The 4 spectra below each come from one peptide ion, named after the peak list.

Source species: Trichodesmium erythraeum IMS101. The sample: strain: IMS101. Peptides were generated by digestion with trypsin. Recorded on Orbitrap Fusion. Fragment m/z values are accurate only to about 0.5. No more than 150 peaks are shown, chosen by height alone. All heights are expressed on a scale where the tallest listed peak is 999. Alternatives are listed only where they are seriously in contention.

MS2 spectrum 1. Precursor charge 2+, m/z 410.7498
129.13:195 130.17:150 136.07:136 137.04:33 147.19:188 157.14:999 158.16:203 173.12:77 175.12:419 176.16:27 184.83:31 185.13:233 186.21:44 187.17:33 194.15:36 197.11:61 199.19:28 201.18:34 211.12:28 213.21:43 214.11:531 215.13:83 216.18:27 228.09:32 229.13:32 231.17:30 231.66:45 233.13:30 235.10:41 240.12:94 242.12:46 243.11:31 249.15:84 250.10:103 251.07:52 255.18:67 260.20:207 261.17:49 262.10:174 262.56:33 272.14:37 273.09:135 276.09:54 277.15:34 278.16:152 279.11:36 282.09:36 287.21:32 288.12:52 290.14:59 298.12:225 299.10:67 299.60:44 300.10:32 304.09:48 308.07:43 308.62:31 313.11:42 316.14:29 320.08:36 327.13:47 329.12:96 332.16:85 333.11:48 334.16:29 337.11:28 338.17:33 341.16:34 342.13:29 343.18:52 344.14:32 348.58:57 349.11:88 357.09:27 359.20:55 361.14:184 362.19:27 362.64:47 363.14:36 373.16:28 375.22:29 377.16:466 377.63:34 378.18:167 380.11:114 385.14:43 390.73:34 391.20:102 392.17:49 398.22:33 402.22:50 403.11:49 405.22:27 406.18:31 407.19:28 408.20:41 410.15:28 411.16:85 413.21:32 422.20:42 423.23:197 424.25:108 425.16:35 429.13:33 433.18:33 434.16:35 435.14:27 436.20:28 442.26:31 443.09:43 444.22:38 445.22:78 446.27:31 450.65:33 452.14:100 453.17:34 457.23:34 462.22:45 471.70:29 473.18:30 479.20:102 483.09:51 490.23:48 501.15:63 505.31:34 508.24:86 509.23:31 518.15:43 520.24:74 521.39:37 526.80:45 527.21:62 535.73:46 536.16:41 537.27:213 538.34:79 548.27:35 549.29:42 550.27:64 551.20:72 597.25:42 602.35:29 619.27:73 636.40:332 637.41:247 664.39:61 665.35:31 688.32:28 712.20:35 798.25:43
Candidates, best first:
#1 AIVNYLK (confident, 98%)
PTMs: none | Monoisotopic mass: 819.4854 Da | Intensity explained: 24% | Backbone bonds with an ion: 5 of 6 | Order taken from the database: A1-I2
Assignments: y(1)-H2O (129.13); immonium Y (136.07); y(1) (147.19); a(2) (157.14); b(2) (185.13); y(2) (260.20); b(4) (398.22); y(3) (423.23); y(4) (537.27); y(4) isotope (538.34); y(5) (636.40)

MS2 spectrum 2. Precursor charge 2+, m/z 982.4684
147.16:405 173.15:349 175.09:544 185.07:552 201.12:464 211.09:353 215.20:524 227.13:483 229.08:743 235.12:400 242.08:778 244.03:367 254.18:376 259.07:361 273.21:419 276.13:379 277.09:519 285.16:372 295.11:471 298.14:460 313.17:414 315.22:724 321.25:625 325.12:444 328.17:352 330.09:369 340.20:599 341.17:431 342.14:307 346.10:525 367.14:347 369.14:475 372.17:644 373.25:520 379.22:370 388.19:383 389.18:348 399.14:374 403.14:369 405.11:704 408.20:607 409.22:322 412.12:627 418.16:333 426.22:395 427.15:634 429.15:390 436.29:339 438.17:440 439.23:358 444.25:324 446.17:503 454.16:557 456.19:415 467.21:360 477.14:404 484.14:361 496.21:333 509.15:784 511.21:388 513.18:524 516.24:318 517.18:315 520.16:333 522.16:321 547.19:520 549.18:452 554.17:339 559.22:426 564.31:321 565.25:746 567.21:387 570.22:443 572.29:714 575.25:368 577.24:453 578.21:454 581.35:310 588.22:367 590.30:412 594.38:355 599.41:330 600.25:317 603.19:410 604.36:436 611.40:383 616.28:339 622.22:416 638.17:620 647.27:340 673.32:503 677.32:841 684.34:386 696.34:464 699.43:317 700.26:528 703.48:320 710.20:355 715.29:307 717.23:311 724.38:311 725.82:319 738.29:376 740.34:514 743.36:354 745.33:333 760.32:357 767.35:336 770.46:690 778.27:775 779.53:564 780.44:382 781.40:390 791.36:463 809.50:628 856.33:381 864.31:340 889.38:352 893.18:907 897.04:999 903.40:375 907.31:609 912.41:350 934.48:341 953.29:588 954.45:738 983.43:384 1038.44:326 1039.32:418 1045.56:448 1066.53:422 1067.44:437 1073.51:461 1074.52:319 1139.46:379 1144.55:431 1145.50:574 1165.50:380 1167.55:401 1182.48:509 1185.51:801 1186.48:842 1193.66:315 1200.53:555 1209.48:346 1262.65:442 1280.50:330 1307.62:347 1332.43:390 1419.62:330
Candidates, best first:
#1 TTLGATSFFMETLQDSSK (fairly confident, 90%)
PTMs: none | Monoisotopic mass: 1962.9245 Da | Intensity explained: 12% | Backbone bonds with an ion: 10 of 17 | Order taken from the database: T1-A5, Q14-S17
Assignments: y(1) (147.16); a(2) (175.09); b(2)-H2O (185.07); b(3)-H2O (298.14); b(5)-H2O (426.22); b(5) (444.25); y(5) (564.31); y(6) (677.32); y(7) (778.27); y(8) (907.31); y(9) (1038.44); y(10) (1185.51); b(11) (1186.48); y(11) (1332.43); y(12) (1419.62)

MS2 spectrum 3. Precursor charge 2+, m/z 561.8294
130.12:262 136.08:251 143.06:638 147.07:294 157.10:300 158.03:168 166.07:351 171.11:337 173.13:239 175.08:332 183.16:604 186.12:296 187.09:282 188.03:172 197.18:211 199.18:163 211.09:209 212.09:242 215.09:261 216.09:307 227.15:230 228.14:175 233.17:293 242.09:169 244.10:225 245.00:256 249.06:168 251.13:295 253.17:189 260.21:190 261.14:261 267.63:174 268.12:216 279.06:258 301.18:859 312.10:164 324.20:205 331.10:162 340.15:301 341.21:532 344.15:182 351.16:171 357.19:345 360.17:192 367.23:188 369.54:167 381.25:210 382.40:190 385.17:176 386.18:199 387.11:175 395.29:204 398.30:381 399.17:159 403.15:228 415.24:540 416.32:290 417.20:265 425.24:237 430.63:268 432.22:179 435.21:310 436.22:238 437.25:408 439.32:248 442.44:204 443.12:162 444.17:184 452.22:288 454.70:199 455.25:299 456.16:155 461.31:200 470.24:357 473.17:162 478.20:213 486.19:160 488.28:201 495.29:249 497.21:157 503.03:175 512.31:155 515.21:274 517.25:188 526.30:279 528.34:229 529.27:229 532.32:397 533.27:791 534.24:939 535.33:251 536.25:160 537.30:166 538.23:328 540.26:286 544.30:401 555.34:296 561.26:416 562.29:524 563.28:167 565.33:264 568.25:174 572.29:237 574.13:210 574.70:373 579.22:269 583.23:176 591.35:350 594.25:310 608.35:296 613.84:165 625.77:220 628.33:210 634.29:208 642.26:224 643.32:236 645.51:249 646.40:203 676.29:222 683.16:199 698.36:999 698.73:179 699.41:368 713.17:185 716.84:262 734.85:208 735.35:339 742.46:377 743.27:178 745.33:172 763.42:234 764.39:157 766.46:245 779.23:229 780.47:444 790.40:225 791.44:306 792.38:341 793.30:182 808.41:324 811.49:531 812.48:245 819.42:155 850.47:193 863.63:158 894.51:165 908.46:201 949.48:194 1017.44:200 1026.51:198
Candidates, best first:
#1 VDPLGLLNPGK (fairly confident, 90%)
PTMs: none | Monoisotopic mass: 1121.6445 Da | Intensity explained: 12% | Backbone bonds with an ion: 7 of 10 | Order taken from the database: V1-D2, G5-L6, P9-G10
Assignments: y(1) (147.07); b(2)-H2O (197.18); b(2) (215.09); y(3) (301.18); b(3) (312.10); y(4) (415.24); b(4) (425.24); y(5) (528.34); y(7) (698.36); y(8) (811.49); y(8) isotope (812.48); y(9) (908.46)

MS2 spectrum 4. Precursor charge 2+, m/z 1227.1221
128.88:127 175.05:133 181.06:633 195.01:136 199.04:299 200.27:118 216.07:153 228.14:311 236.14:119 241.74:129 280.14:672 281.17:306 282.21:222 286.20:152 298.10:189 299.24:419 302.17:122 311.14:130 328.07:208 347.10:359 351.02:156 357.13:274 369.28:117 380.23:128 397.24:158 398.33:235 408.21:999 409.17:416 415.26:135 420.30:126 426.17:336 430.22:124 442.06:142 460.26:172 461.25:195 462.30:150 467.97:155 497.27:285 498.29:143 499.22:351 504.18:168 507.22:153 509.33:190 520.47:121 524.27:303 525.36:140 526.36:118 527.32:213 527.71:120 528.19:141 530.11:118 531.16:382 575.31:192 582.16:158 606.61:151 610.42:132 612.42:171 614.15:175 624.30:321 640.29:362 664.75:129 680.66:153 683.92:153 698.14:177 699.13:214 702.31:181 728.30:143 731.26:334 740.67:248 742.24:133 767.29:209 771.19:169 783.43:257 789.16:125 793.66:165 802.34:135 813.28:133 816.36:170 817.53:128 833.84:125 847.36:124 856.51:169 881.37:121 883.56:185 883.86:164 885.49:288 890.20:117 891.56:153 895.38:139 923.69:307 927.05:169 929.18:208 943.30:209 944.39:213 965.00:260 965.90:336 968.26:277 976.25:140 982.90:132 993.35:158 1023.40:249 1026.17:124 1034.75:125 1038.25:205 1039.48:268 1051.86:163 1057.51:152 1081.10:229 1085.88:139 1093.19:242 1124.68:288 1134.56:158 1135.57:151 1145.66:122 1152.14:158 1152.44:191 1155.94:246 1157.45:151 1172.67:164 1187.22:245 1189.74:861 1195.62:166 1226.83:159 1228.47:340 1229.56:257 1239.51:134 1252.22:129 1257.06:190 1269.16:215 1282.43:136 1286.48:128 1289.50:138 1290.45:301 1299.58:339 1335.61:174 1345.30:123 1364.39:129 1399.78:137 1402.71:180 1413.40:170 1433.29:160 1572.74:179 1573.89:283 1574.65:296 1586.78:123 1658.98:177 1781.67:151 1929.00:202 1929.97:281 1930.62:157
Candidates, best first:
#1 AGVPTVPGSDGLLTDENEAVAIAEK (fairly confident, 90%)
PTMs: none | Monoisotopic mass: 2452.2333 Da | Intensity explained: 15% | Backbone bonds with an ion: 11 of 24 | Order taken from the database: A1-G2, P4-T5, P7-D10, G11-L12, T14-E16, N17-V20, A23-K25
Assignments: b(2) (128.88); b(3) (228.14); y(3) (347.10); b(5)-H2O (408.21); b(5) (426.17); y(4) (460.26); a(6) (497.27); b(6)-H2O (507.22); y(5) (531.16); b(10) (881.37); y(9) (944.39); y(19)++ (965.00); y(12) (1289.50); y(13) (1402.71); y(15) (1572.74); y(19) (1929.00); y(19) isotope (1929.97)